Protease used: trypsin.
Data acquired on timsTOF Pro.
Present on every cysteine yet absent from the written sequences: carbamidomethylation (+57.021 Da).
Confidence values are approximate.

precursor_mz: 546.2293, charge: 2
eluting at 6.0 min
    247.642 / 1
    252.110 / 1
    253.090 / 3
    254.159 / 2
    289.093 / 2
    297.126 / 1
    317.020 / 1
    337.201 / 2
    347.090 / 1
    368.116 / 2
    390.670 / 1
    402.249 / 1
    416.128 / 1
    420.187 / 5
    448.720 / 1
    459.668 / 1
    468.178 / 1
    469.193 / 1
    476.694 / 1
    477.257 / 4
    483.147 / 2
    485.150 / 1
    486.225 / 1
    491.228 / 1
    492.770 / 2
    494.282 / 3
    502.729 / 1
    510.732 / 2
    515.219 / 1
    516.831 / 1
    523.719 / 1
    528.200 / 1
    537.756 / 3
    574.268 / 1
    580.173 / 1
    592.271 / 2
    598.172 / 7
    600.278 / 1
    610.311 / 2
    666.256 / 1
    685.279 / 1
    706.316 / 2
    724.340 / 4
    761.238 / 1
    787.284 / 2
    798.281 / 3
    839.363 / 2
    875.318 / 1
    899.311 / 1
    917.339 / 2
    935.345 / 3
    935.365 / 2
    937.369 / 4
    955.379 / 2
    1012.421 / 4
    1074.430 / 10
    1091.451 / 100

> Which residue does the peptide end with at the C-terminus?
Arginine [R].

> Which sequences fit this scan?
{"HDDDDYRR": "99%"}

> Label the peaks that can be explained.
| m/z | ion |
|---|---|
| 494.282 | y(3) |
| 724.340 | y(5) |
| 839.363 | y(6) |
| 420.187 | y(6)^2 |
| 253.090 | b(2) |
| 368.116 | b(3) |
| 483.147 | b(4) |
| 598.172 | b(5) |
| 761.238 | b(6) |
| 917.339 | b(7) |
| 477.257 | y(3)-17 |
| 706.316 | y(5)-18 |
| 937.369 | y(7)-17 |
| 469.193 | y(7)-17^2 |
| 580.173 | b(5)-18 |
| 899.311 | b(7)-18 |
| 1091.451 | parent |

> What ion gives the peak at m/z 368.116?
m/z: 368.116 | Ion: b(3) | Description: the first 3 residues (HDD), charge 1+

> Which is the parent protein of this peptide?
Zn finger TFIIB-family transcription factor (CCNA_02595, A0A0H3CCI4), residues 80 to 87.

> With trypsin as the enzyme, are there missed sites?
Missed after R7; count 1.

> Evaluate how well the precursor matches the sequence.
Taking 546.2287 as the calculated m/z, the error equals +1.1 ppm.